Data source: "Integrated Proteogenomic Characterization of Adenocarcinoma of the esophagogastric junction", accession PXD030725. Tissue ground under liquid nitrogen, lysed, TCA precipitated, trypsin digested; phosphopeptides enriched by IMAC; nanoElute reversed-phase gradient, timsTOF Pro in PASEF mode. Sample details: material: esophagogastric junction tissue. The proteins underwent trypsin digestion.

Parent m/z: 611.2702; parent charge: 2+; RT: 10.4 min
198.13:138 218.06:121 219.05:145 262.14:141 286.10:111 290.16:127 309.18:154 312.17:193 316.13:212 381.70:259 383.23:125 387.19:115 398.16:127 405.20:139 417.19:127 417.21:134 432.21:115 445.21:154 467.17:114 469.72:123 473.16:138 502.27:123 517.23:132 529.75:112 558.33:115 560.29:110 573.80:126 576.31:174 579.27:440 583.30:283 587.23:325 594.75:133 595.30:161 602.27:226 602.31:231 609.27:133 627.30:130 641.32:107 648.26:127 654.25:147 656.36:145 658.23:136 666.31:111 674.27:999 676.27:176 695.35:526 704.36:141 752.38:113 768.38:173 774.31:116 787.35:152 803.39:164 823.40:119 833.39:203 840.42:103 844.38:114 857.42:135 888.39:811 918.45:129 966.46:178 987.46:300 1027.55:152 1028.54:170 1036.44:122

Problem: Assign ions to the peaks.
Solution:
587.23 y(4)
674.27 y(5)
787.35 y(6)
888.39 y(7)
987.46 y(8)
316.13 b(3)-H2O
602.27 precursor-H2O++

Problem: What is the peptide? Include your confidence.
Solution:
- M[Oxidation]SVTLSC[Carbamidomethyl]DHR (prob. 0.99)

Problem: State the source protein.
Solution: Dihydrolipoyllysine-residue acetyltransferase component of pyruvate dehydrogenase complex, mitochondrial (DLAT, P10515), residues 612 to 621.

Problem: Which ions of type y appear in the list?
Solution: y4, y5, y6, y7 and y8.

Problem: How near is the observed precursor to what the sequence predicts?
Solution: The calculated value is m/z 611.2712, and the resulting error is -1.6 ppm.

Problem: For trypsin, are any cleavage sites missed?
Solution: The peptide contains none.